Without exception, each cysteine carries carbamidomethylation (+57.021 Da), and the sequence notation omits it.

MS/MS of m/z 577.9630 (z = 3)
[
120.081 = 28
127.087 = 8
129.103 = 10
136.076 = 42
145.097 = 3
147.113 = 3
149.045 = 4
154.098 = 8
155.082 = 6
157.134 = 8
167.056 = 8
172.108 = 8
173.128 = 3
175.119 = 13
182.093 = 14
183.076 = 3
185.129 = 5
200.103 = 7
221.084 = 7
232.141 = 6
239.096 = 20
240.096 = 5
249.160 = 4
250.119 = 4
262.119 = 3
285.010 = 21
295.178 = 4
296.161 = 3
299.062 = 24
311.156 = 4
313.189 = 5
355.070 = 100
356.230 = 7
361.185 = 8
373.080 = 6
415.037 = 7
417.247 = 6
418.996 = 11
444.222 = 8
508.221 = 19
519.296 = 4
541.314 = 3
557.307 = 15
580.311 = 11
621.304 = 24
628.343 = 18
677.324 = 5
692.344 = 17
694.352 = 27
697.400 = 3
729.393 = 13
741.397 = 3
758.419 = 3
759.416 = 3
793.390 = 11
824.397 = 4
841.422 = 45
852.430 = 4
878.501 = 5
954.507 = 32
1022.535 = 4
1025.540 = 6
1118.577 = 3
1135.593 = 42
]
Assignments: 175.119 [y1]; 232.141 [y2]; 361.185 [y3]; 508.221 [y4]; 621.304 [y5]; 311.156 [y5^2]; 692.344 [y6]; 793.390 [y7]; 185.129 [b2]; 356.230 [b3]; 519.296 [b4]; 444.222 [y4-64]; 557.307 [y5-64]; 628.343 [y6-64]; 729.393 [y7-64]; 758.419 [b7-18]; 1022.535 [b9-18]; 157.134 [a2]; 136.076 [imm. Y]
Candidate peptides:
  LAK[Carbamyl]YIGSYTALM[Oxidation]EGR - 90%
Elemental formula: C76H122N20O24S
Calculated mass: 1730.8662 Da
Error: +0.6 ppm
Matched intensity: 30%
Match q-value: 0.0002
From protein: Acetate kinase (ackA, A0ABD0BSG2)
Stretches of unproven order: L1-A2, I5-Y8

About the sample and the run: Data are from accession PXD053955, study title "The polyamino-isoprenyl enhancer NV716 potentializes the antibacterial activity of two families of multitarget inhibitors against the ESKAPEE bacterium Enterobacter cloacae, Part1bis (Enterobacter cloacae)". Sample organism: Enterobacter cloacae. Cleaved with trypsin. MS used: Q Exactive Plus. Multiply charged fragments may be listed at their singly charged m/z, since the data were charge-deconvoluted.